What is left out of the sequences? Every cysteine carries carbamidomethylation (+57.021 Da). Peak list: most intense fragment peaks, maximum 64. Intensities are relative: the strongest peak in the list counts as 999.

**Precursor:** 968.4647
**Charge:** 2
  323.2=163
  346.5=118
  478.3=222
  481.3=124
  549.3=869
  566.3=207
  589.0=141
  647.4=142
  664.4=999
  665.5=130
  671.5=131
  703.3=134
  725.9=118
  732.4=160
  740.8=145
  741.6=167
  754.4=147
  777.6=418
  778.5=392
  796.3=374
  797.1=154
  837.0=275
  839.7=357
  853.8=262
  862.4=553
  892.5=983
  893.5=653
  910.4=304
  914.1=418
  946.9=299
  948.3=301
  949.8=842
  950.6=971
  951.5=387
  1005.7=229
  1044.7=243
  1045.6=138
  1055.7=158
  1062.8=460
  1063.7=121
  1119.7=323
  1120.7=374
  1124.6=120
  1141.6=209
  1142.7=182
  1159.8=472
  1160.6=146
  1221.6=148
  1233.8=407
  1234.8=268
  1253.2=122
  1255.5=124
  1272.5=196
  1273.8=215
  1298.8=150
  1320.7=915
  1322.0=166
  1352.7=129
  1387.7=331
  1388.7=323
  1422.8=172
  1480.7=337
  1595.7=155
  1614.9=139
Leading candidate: IVDQCSNGGLDLDAGVFR (prob. 0.99)
Calculated monoisotopic mass: 1934.9156 Da
Precursor mass error: -0.4 ppm
Matched intensity: 49%
Bond coverage: 13 of 17
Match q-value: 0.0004
Labelled peaks:
- y6+, 664.4
- y8+, 892.5
- y13+, 1320.7
- y5+, 549.3
- y8+ M+1, 893.5
- y16++, 862.4
- y10+, 1062.8
- y7+, 777.6
- y12+, 1233.8
- y14+, 1480.7
- b13+, 1387.7
- y11+, 1119.7
- b13+ M+1, 1388.7
- y12+ M+1, 1234.8
- y9+, 1005.7
- y4+, 478.3
- b11-H2O+, 1141.6
- b12+, 1272.5
- b11-H2O+ M+1, 1142.7
- y6-NH3+, 647.4
- b16+, 1614.9
- b6+, 703.3
- y6+ M+1, 665.5
- y10+ M+1, 1063.7

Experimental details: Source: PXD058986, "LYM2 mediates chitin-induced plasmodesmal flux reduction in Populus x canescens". The origin of the sample is Populus tremula x Populus alba. Recorded for this sample: strain: INRA 717-1B4; material: leaf; extract: chitin bead affinity pull-down, SDS-PAGE gel slice in-gel tryptic digest. Protease: trypsin. Spectra from LTQ Orbitrap Velos. MS2 resolution: low (0.5 m/z tolerance).